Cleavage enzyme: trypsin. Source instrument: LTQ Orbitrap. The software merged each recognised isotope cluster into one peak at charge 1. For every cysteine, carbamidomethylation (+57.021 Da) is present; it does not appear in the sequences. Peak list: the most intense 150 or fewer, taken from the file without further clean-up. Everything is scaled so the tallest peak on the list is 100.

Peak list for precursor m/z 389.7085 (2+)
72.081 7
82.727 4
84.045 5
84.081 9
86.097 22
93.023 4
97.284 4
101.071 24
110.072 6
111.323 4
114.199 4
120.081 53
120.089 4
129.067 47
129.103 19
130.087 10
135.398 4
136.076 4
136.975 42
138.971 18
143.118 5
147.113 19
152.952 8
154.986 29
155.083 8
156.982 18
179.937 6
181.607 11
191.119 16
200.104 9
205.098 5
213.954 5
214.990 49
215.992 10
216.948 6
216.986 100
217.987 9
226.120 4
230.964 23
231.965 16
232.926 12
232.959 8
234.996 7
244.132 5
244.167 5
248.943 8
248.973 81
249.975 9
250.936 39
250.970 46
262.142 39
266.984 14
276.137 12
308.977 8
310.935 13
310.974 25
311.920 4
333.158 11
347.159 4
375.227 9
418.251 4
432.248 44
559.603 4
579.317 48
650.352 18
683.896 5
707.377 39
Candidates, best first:
#1 AGAFGIDK, probability 99%
Modifications: none | Molecular formula: C35H55N9O11 | Intensity explained: 37% | From protein: Flagellar hook protein FlgE (flgE, F7IUZ4) | Residues: 115-122 | Measured neutral mass: 777.402 Da | Order not shown by the fragments: none
Peak annotations:
  84.081 Imm-K-NH3
  86.097 Imm-L/I
  101.071 a2
  120.081 Imm-F
  129.067 b2
  129.103 y1-H2O
  130.087 y1-NH3
  147.113 y1
  200.104 b3
  244.132 y2-H2O
  262.142 y2
  276.137 internal GAF
  333.158 internal GAFG
  375.227 y3
  432.248 y4
  579.317 y5
  650.352 y6
  707.377 y7